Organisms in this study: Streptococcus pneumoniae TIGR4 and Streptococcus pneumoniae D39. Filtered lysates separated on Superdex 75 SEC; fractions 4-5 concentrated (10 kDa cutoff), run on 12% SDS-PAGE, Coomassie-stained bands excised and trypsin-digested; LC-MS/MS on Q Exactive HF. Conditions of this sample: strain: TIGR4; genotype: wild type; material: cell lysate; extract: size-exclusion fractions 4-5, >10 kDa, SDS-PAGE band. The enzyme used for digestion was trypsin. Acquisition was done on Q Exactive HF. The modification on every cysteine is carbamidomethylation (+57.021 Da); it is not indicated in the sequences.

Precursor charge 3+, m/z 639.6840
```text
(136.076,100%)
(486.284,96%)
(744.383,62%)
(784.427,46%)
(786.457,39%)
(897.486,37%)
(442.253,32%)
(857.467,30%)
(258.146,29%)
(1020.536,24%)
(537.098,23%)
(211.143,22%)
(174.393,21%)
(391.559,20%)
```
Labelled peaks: 486.28 -> y4 | 744.38 -> y7 +NGS | 857.47 -> y8 +L | 1020.54 -> y9 +Y | 784.43 -> b7 | 897.49 -> b8 +I | 258.15 -> y2-H2O | 211.14 -> int PL | 136.08 -> imm. Y
Possible peptides:
* KAEIVNEIYLNGSPLEK - 90%
Mods: none | Chemical formula: C86H141N21O28 | Explained intensity: 77% | Bonds covered: 5 of 16 | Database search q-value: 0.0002 | Protein match: Ribonucleoside-diphosphate reductase subunit beta (nrdF, A0A0H2ZQ78) | Protein positions: 133-149 | Species: Streptococcus pneumoniae | Order taken from the database: K1-E7, N11-S13, P14-K17